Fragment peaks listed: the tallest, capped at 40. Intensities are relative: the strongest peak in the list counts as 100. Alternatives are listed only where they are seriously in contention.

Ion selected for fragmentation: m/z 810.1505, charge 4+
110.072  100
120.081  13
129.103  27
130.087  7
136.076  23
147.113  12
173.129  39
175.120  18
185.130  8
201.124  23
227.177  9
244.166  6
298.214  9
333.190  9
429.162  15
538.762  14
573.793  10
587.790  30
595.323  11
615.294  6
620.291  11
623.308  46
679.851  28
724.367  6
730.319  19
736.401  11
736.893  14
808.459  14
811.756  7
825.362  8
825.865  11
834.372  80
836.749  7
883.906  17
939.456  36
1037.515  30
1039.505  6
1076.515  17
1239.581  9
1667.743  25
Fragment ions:
y1 +R 175.12
y3 +SA 333.19
y5 +YV 595.32
y6 +E 724.37
y8 +QS 939.46
y9 +H 1076.52
y9++ 538.76
y10 +Y 1239.58
y10++ 620.29
y14 1667.74
y14++ 834.37
y15++ +V 883.91
b2 +SL 201.12
b7 730.32
b10 +PPL 1037.52
b11++ +H 587.79
b12++ +A 623.31
b13++ +L 679.85
y14-H2O++ 825.36
y14-NH3++ 825.87
a2 173.13
int(AL) 185.13
int(LL) 227.18
int(ALL) 298.21
int(PSED) 429.16
Imm-H 110.07
Imm-Y 136.08
Peptide: SLMSSHSPPLHALLVPSEDYHQSEYVSAR [80%]; alternatively SLM[Oxidation]SAHSPPLHALIVPSEDYHQSEYVSAR [5%]
More than one peptide fits the precursor and some of the fragments.
Precursor neutral mass: 3236.573 Da

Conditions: The peptides result from digestion with trypsin. Fragmentation = HCD.